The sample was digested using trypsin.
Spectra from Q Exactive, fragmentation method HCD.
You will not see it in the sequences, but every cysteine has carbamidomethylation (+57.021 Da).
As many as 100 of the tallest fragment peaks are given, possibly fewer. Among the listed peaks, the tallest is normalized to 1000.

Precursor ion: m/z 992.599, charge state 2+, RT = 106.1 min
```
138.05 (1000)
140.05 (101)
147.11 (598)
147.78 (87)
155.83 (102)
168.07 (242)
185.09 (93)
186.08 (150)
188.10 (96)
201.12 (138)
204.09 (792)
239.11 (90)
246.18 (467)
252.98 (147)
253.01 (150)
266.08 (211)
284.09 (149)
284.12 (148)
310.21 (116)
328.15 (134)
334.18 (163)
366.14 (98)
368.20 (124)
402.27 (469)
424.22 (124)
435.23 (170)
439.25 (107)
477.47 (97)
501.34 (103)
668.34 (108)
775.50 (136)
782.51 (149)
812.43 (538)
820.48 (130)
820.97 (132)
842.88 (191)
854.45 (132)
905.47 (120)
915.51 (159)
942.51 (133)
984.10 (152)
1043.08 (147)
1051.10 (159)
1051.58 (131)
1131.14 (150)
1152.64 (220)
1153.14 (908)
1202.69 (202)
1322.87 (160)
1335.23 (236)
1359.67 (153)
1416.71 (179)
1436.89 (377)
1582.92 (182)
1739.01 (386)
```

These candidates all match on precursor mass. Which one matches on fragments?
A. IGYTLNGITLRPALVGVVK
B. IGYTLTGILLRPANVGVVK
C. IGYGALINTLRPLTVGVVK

Choice A (IGYTLNGITLRPALVGVVK). The b and y ion matches total 14 for A, 11 for B and 8 for C.

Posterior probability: 0.99
Fragment assignments:
mz,ion
147.11,y1
246.18,y2
334.18,b3
402.27,y4
435.23,b4
501.34,y5
775.50,y15²⁺
782.51,y8
820.48,b16²⁺
984.10,parent-NH3²⁺
1202.69,b11
1322.87,y13
1436.89,y14
1582.92,b15
1739.01,b17